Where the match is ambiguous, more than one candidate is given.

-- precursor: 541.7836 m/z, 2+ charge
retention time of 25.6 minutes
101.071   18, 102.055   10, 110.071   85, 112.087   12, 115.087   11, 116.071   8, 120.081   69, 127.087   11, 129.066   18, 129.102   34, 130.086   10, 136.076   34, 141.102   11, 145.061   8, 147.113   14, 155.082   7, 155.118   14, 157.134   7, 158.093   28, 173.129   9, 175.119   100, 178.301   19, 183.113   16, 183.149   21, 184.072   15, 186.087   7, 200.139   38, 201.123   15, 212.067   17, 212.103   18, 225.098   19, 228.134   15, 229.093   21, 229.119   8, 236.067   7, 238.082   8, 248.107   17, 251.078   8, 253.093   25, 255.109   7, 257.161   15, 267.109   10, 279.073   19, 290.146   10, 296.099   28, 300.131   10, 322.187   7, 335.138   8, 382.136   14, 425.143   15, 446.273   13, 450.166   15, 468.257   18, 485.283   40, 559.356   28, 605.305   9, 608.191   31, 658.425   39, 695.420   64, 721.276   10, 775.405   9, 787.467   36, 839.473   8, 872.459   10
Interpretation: GADGSPLPNVR
Confidence: 0.99
Molecular formula: C45H75N15O16 | Error: +0.9 ppm | Explained intensity: 25% | Bonds covered: 5 of 10 | Protein's organism: Scylla paramamosain | Precursor neutral mass: 1081.553 Da
Peak annotations: 101.071 is a2 | 112.087 is immonium R-NH3 | 129.066 is b2 | 158.093 is y1-NH3 | 175.119 is y1 | 257.161 is y2-NH3 | 468.257 is y4-NH3 | 485.283 is y4 | 695.420 is y6 | 839.473 is y8

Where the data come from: The sample was sourced from Scylla paramamosain. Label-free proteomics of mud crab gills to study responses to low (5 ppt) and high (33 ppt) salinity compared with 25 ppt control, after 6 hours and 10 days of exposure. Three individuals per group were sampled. Digestion protease: trypsin. Instrument: Orbitrap Fusion Lumos; fragmentation: HCD.